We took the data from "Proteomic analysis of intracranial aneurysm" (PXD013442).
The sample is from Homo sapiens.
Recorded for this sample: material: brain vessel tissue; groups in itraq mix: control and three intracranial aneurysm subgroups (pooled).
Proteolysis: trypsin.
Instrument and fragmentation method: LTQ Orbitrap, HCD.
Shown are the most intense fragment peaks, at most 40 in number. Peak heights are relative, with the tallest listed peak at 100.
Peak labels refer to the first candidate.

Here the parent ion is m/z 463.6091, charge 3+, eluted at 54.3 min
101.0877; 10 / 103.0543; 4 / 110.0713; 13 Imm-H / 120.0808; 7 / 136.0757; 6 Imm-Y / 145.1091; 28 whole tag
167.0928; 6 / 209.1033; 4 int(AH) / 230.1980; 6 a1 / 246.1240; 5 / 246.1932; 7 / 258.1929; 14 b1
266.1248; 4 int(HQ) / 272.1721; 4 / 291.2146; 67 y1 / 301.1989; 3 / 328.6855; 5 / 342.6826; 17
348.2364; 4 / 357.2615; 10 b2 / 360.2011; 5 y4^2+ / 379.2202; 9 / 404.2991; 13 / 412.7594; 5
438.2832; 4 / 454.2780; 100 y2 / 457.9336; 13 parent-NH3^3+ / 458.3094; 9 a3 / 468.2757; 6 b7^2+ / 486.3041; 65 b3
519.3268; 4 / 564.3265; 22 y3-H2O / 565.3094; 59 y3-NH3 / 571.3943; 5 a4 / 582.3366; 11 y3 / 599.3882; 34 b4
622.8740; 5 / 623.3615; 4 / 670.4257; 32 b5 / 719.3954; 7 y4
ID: [iTRAQ4plex]-LVELAHQYK[iTRAQ4plex] (confidence 0.99)
Modifications: an iTRAQ 4-plex tag on the N-terminus and an iTRAQ 4-plex tag on K9 | Elemental formula: C59[13C]6H105N15[15N]2O16 | Calculated mass: 1387.8067 Da